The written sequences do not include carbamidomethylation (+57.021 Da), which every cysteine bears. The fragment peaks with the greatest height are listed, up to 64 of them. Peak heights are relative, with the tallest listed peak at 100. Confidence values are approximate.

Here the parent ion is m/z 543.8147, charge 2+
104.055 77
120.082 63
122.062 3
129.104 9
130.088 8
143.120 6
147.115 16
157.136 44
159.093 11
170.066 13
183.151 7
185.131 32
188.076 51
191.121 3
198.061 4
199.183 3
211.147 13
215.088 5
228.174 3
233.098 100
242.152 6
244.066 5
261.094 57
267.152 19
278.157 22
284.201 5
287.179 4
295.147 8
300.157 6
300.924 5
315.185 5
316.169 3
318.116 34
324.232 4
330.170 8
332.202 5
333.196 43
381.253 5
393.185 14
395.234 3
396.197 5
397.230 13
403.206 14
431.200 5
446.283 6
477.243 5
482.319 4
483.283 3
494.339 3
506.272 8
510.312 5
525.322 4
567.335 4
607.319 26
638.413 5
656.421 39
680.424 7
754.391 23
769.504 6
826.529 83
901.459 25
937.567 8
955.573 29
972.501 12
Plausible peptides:
- MEGILPLWK (0.99)
Monoisotopic mass: 1085.5943 Da
Precursor mass error: +18.9 ppm
Matched intensity: 57%
Bond coverage: 7 of 8
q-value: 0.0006
Protein match: tRNA pseudouridine synthase B (truB, A0AAW9K0R4)
Neutral mass: 1085.615 Da
Residues whose order the peaks leave open: L5-P6
Annotation: y1 147.115 | y2 333.196 | y3 446.283 | y5 656.421 | y6 769.504 | y7 826.529 | y8 955.573 | b2 261.094 | b3 318.116 | b4 431.200 | y1-H2O 129.104 | y1-NH3 130.088 | y2-H2O 315.185 | y2-NH3 316.169 | y4-H2O 525.322 | y8-H2O 937.567 | a2 233.098 | a4 403.206 | internal LP-CO 183.151 | internal LP 211.147 | internal GIL 284.201 | internal EGI 300.157 | internal ILP 324.232 | internal GILP 381.253 | internal PLW 397.230 | internal LPLW 510.312 | immonium M 104.055 | immonium W 159.093
Further peaks fit a co-eluting peptide: LAFFTIDMK, charge 2, m/z 543.30; its peaks: b2 185.131 | y2 278.157 | b3 332.202 | y3 393.185 | y4 506.272 | y5 607.319 | y6 754.391 | y7 901.459 | y8 972.501

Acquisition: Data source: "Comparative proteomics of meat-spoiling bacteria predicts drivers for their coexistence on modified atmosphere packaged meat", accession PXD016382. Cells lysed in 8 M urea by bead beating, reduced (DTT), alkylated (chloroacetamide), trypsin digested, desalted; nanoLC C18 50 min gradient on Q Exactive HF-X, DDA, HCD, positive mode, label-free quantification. Recorded for this sample: material: bacterial cells; medium: meat simulation medium; time: exponential growth phase. Digestion enzyme: trypsin. Acquisition: HCD on Q Exactive HF-X.